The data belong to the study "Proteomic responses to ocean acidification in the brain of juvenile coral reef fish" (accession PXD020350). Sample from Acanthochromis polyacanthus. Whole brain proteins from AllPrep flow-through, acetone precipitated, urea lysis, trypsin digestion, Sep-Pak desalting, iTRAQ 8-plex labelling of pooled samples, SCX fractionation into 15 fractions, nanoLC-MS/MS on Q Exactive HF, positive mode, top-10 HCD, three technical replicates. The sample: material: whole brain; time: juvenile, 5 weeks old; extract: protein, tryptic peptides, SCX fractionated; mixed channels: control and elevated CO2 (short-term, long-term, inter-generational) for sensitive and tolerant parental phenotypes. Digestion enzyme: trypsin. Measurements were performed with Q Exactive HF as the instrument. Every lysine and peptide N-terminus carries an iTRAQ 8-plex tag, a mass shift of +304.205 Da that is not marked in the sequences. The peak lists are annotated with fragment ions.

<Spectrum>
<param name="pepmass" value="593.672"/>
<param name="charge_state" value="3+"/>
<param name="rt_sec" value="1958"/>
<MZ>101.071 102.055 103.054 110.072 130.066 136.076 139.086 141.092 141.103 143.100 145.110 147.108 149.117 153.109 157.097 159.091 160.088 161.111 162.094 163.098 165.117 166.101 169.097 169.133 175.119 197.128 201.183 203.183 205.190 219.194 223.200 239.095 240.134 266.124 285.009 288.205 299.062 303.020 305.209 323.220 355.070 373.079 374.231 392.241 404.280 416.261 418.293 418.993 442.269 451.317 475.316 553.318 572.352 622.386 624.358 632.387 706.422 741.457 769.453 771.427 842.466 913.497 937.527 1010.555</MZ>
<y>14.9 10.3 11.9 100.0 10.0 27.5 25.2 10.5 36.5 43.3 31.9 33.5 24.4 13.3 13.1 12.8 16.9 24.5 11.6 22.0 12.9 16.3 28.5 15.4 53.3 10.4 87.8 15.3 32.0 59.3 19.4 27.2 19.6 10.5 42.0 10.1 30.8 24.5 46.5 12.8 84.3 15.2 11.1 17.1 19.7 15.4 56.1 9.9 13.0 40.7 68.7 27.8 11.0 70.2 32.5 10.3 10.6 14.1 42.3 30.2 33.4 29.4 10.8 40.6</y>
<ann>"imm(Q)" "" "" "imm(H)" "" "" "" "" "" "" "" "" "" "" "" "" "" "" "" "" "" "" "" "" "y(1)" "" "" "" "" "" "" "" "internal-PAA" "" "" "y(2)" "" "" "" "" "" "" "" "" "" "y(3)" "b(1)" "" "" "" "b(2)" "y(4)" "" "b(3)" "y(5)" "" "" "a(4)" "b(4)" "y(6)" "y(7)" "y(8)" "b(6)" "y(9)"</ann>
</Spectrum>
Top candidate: IGFFPAAFAHQLR
Posterior probability: 0.99
Intensity explained: 38%; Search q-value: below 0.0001; Neutral mass: 1777.994 Da; Order not shown by the fragments: none